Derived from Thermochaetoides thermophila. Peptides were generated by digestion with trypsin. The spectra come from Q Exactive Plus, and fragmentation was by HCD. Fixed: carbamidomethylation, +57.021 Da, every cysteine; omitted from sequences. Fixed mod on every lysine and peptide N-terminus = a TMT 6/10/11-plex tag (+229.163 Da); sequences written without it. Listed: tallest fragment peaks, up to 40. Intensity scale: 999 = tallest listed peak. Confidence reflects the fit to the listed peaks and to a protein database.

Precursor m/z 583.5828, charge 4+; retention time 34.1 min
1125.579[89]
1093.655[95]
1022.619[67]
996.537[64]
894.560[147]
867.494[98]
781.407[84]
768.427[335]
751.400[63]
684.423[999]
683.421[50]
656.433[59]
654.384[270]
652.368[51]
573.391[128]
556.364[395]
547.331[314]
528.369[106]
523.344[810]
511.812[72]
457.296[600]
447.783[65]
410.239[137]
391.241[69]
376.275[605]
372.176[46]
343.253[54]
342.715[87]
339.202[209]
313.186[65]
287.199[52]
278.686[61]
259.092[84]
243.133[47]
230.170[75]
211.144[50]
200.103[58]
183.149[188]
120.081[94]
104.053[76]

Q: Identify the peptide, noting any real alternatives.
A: LNVQPIQAIEEVNMFK
Estimated confidence: almost certain

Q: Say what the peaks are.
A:
104.053 → imm. M
120.081 → imm. F
183.149 → PI-CO internal
200.103 → QA internal
211.144 → PI internal
230.170 → tag ion
243.133 → IE internal
259.092 → EE internal
313.186 → IQA internal
339.202 → QPI internal
343.253 → b1
372.176 → IEE internal
376.275 → y1
410.239 → PIQA internal
457.296 → b2
523.344 → y2
528.369 → a3
556.364 → b3
652.368 → PIQAIE internal
654.384 → y3
684.423 → b4
751.400 → y4-NH3
768.427 → y4
867.494 → y5
894.560 → b6
996.537 → y6
1022.619 → b7
1093.655 → b8
1125.579 → y7

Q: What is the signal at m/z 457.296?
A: Ion b2 is the peak at m/z 457.296: the first 2 residues (LN), charge 1+.

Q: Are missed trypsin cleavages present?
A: Count: 0.

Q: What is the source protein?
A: Nascent polypeptide-associated complex subunit beta (CTHT_0014390, G0S1Q0, Chaetomium thermophilum), residues 86 to 101.